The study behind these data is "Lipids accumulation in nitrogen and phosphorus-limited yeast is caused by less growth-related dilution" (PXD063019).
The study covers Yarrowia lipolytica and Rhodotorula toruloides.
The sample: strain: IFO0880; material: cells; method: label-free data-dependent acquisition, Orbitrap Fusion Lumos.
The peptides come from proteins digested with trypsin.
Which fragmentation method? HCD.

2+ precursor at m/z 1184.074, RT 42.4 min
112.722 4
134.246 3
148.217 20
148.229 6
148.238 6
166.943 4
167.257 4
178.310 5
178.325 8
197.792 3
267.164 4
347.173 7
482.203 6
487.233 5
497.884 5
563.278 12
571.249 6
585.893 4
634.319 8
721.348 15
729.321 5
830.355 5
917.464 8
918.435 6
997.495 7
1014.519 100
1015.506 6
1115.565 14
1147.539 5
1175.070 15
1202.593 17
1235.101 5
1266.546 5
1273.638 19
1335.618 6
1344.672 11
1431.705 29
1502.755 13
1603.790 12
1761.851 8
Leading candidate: QFASTASATASAASTPPVSASTNNK
Confidence in the match: 0.99
Cleavages seen: 14 of 24 | Measured neutral mass: 2366.133 Da
Ions assigned: y10 (1014.519), y15 (1431.705), y13 (1273.638), y12 (1202.593), parent-H2O^2 (1175.070), y7 (721.348), y11 (1115.565), y16 (1502.755), y17 (1603.790), y5 (563.278), y14 (1344.672), y9 (917.464), y19 (1761.851), y6 (634.319), y10-NH3 (997.495), b3 (347.173), b15-H2O (1335.618), b10-H2O (918.435), b13-H2O (1147.539)